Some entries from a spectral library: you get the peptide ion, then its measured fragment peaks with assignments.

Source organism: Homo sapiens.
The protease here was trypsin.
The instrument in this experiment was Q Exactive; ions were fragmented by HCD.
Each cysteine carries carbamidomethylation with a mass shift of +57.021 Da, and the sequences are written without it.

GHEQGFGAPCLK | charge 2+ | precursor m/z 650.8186
101.072 3906 immonium Q
102.056 2310 immonium E
110.073 4055 immonium H
120.082 1841 immonium F
129.071 1066
129.104 7466 y1-H2O
130.088 2617 y1-NH3
133.044 1259 immonium C(cam)
136.077 2900
141.068 1118
143.120 887
147.115 5195 y1
159.098 1864
167.095 2566 a2
171.079 1440
171.115 1071
175.121 1974
178.064 2300
183.116 1145
187.073 919
195.090 10000 b2
201.126 1080
214.122 1698
228.136 2189
240.095 833
242.110 1153
243.111 1293
244.176 908
245.080 917
258.096 1635
260.200 972 y2
280.111 1230
298.160 919
306.121 964 b3-H2O
310.181 1400
324.134 3489 b3
356.198 3250
371.176 894
407.213 1456
420.235 871 y3
517.288 6348 y4
529.316 919
557.315 1317
559.288 898
586.333 872
594.847 1180
622.307 837 y11^2+
633.299 2086
642.325 1008
645.345 1306 y6
663.317 1392
664.331 1182
705.402 6841
734.360 3572
784.348 1711 b8
833.471 3022
849.439 2032 y8
871.512 1478
872.518 2668
946.575 1201
960.481 1384 y9-NH3
977.497 975 y9
985.479 1273
1106.544 1757 y10
Certainty: 0.99

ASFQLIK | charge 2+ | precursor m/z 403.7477
60.045 445 immonium S
70.066 622
72.082 1417
83.061 319
84.082 712 immonium K-NH3
86.061 252
86.097 6050 immonium L/I
88.041 272
101.072 262 immonium Q
110.073 427
113.073 599
120.082 2477 immonium F
129.104 1846 y1-H2O
130.088 1044 y1-NH3
131.083 1460 a2
136.077 4365
147.114 2556 y1
159.078 2212 b2
185.085 257
187.075 950
187.109 358
187.145 404
193.059 437
193.099 10000
199.183 1112
201.128 745
207.115 408
212.641 391
212.681 287
215.142 480
218.155 344
221.094 2161
227.179 1818
230.155 508
234.149 307
235.113 271
244.172 254
248.163 3386
260.202 751 y2
276.140 579
315.861 237
328.231 284
334.185 549
340.267 426
361.249 1718
365.221 324
373.286 532 y3
389.225 565 FQL internal
452.262 451
474.333 2327
476.262 244
480.265 479
484.323 427 y4-NH3
501.348 512 y4
522.331 298
551.321 369
587.423 3271
593.357 285
609.196 248
622.358 643
648.411 1203 y5
694.389 260
735.453 855 y6
736.445 286
Certainty: 0.99

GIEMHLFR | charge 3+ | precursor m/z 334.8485
70.066 924
75.057 668
78.685 140
84.046 263 immonium E-H2O
84.082 477
86.086 160
86.097 4822 immonium L/I
91.172 132
100.460 158
102.057 280 immonium E
110.073 1918 immonium H
111.656 155
120.082 10000 immonium F
129.104 1304
130.088 623
143.120 4590 a2
147.115 1786
148.121 165
156.078 333
159.079 180
167.084 457
171.116 428 b2
175.121 709 y1
177.104 5688
177.140 182
185.094 453
187.073 158
203.714 157
205.100 999
212.012 596
233.098 482
235.121 414
242.190 225
246.185 210
260.197 1036
267.155 334
269.110 188 MH internal
270.103 178
276.136 187
286.673 2224 y4^2+
294.188 196
296.148 235
300.978 192
306.188 252
321.028 162
322.035 293
322.193 961 y2
352.190 283 y5^2+
356.232 236
357.213 296
374.247 251
378.684 518
380.146 608
398.151 251
407.268 319
407.709 1176 y6-H2O^2+
408.216 307
435.278 1501 y3
464.292 3162
521.313 770
572.336 1034 y4
Certainty: 0.98

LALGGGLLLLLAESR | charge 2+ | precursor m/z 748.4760
113.061 1674
120.082 1998
129.056 624
129.093 674
131.072 4924
147.103 10000
149.082 3281
157.135 2378 a2
171.115 581 LG internal
175.121 692 y1
183.152 847
185.131 5273 b2
187.100 793
197.131 525
203.131 2003
205.108 953
221.142 1194
223.121 834
228.138 732 LGG internal
229.122 681
242.151 500 ALG internal
253.195 629
257.165 562
262.153 1479 y2
276.105 1226
285.160 1368 LGGG internal
299.175 620 ALGG internal
353.216 642
356.197 582
370.254 1086
391.199 920 y3
398.245 1080
441.286 1069 a6
456.321 573
462.238 2096 y4
466.309 545
469.285 1249 b6
483.332 613
511.333 987
537.342 577
554.372 985 a7
575.324 2603 y5
582.368 1133 b7
600.356 784
624.411 710
667.428 590
688.409 3833 y6
695.460 880 b8
717.368 616
801.494 4775 y7
810.485 509
883.488 717
914.579 5171 y8
927.520 1295
928.523 1444
929.506 500
1027.669 986 y9
1084.682 1428 y10
1085.668 711
1141.706 2512 y11
1142.685 1331
1198.737 7402 y12
1199.711 3530
1311.820 1781 y13
Certainty: 0.99